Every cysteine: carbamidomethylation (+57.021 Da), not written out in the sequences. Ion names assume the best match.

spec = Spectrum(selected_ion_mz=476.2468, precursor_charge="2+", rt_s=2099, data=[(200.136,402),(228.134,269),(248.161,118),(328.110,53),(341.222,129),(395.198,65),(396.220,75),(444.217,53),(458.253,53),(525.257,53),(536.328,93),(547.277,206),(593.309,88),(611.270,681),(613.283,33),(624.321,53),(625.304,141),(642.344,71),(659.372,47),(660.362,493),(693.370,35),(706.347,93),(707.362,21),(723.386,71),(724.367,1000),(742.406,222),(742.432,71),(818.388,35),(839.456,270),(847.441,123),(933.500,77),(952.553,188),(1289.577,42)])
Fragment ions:
y2 248.16
y3 395.20
y5 611.27
y6 724.37
b2 228.13
b3 341.22
y5-CH4SO 547.28
y6-CH4SO 660.36
y6-H2O 706.35
a2 200.14
Assignment: NLISEM[Oxidation]TK 98%
Modified residues: oxidation on M6
Formula: C39H70N10O15S
Monoisotopic mass: 950.4743 Da
Bond coverage: 4 of 7
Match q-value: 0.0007
Protein's organism: Xenopus laevis
Measured neutral mass: 950.479 Da

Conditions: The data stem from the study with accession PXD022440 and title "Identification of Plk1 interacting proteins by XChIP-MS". Species sampled: Xenopus laevis. Conditions of this sample: material: chromatin immunoprecipitate from sperm nuclei replicated in egg extract; extract: formaldehyde cross-linked chromatin immunoprecipitation, in-gel tryptic digest. Enzymatic digestion was performed using trypsin. Acquired on TripleTOF 4600.